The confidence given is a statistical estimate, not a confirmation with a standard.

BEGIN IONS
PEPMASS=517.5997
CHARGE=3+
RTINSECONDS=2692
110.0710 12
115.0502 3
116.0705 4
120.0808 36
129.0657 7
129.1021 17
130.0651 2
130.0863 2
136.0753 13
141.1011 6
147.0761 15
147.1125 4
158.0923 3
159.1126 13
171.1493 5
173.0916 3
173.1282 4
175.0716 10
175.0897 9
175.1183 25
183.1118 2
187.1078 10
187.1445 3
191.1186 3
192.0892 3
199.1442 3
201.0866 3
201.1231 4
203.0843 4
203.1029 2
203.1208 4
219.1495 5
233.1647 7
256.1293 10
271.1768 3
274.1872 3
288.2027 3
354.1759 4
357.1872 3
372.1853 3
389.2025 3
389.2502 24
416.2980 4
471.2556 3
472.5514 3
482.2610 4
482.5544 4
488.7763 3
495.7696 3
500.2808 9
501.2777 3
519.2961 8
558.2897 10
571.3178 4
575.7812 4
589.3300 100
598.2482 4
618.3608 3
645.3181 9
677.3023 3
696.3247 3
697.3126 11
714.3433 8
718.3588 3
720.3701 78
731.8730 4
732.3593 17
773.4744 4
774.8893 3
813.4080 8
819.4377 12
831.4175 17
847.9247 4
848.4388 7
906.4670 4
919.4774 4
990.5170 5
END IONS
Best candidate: SSK[GG]EVSVMAETIR (almost certain)
Theoretical neutral mass: 1549.7770 Da
Precursor error: +0.2 ppm
Intensity explained: 61%
Order not fixed by the main ion series: K3-V5, A9-E10
Fragment annotation: 589.3300 y5, 720.3701 y6, 175.1183 y1, 389.2502 y3, 732.3593 b6, 831.4175 b7, 147.0761 a2, 159.1126 VS-28 internal, 819.4377 y7, 558.2897 SK[GG]EV internal, 175.0716 b2, 187.1078 VS internal, 175.0897 MA-28 internal, 500.2808 y4-18, 645.3181 b5, 714.3433 b6-18, 813.4080 b7-18, 906.4670 y8, 571.3178 y5-18, 203.0843 MA internal, 354.1759 K[GG]E-18 internal, 471.2556 K[GG]EV internal, 201.0866 AE internal, 173.0916 AE-28 internal, 372.1853 K[GG]E internal, 271.1768 y2-17, 288.2027 y2, 158.0923 y1-17

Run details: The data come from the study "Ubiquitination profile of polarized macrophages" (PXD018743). The sample comes from Mus musculus. Peptides were produced with trypsin as the protease. These are HCD spectra acquired on Q Exactive.